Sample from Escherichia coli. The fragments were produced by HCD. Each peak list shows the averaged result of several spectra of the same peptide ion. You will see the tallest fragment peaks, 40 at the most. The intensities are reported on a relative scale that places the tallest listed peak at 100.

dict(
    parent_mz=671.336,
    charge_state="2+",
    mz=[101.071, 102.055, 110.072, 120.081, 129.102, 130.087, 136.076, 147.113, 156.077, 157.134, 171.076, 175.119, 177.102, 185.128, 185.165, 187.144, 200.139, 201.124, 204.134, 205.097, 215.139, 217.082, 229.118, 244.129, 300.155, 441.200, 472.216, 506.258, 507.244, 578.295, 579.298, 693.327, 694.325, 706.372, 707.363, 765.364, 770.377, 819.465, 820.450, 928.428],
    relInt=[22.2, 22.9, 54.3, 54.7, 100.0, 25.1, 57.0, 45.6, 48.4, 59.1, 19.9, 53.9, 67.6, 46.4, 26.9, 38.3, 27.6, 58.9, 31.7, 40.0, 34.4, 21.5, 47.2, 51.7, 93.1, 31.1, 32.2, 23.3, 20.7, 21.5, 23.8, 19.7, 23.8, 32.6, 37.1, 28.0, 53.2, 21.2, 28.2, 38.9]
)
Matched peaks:
  156.077 y1 +H
  472.216 y5
  770.377 y8 +AQV
  229.118 b2 +ID
  441.200 b4-H2O
  201.124 a2
  101.071 Q immonium
  102.055 E immonium
  110.072 H immonium
Possible identities:
1. IDETIAQVTGSAH (0.90)
PTMs: none
Calculated monoisotopic mass: 1340.6572 Da
Matched intensity: 23%
Protein match: Bifunctional protein PutA (putA, P09546)
Residues: 1056-1068
Taxon: Escherichia coli